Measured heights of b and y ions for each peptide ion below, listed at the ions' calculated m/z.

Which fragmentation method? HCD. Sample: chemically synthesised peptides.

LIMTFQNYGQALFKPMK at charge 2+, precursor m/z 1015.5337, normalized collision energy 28
147.113 10 y1
227.175 34 b2
375.206 100 y3
459.264 25 b4
503.301 38 y4
606.332 7 b5
650.369 11 y5
712.871 10 y12(2+)
763.453 9 y6
834.491 8 y7
836.929 28 y14(2+)
902.450 54 y15(2+)
1011.497 8 b8
1019.571 39 y9
1182.634 14 y10
1296.677 37 y11
1424.735 27 y12

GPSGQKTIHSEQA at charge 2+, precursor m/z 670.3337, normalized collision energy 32
155.081 20 b2
218.114 67 y2
242.114 17 b3
427.194 16 b5
434.188 14 y4
453.743 15 b9(2+)
497.259 22 b10(2+)
549.781 16 y10(2+)
555.289 13 b6
561.781 52 b11(2+)
571.247 47 y5
625.810 100 b12(2+)
656.336 15 b7
684.331 13 y6
769.420 23 b8
785.379 16 y7
906.479 53 b9
913.474 20 y8
993.511 19 b10
1098.554 16 y10
1122.554 30 b11
1185.586 14 y11

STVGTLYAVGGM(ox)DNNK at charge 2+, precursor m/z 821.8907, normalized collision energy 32
147.113 10 y1
189.087 19 b2
261.156 12 y2
288.155 4 b3
345.177 7 b4
375.199 19 y3
446.225 5 b5
490.226 15 y4
559.309 9 b6
637.261 5 y5
694.282 21 y6
722.372 3 b7
751.304 100 y7
793.409 6 b8
850.372 56 y8
921.409 62 y9
1084.473 71 y10
1197.557 22 y11
1298.604 8 y12
1355.626 15 y13
1454.694 4 y14

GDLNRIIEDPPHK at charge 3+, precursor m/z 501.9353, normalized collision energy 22
147.113 4 y1
173.056 17 b2
239.642 65 y4(2+)
278.646 4 b5(2+)
286.140 4 b3
297.156 4 y5(2+)
335.188 22 b6(2+)
361.677 9 y6(2+)
381.224 9 y3
391.730 17 b7(2+)
418.219 9 y7(2+)
456.251 9 b8(2+)
478.277 100 y4
513.764 9 b9(2+)
552.812 4 y9(2+)
556.284 17 b5
593.304 22 y5
609.833 43 y10(2+)
666.375 57 y11(2+)
669.368 48 b6
679.347 4 b12(2+)
722.347 57 y6
782.452 17 b7
835.431 22 y7
1026.521 26 b9

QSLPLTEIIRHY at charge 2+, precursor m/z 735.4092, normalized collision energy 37
182.081 5 y1
216.098 24 b2
319.140 11 y2
329.182 16 b3
466.253 2 y7(2+)
475.241 10 y3
522.795 1 y8(2+)
571.322 12 y9(2+)
588.325 11 y4
701.409 15 y5
830.452 19 y6
931.500 43 y7
1044.584 21 y8
1141.636 100 y9
1254.720 7 y10
1341.753 2 y11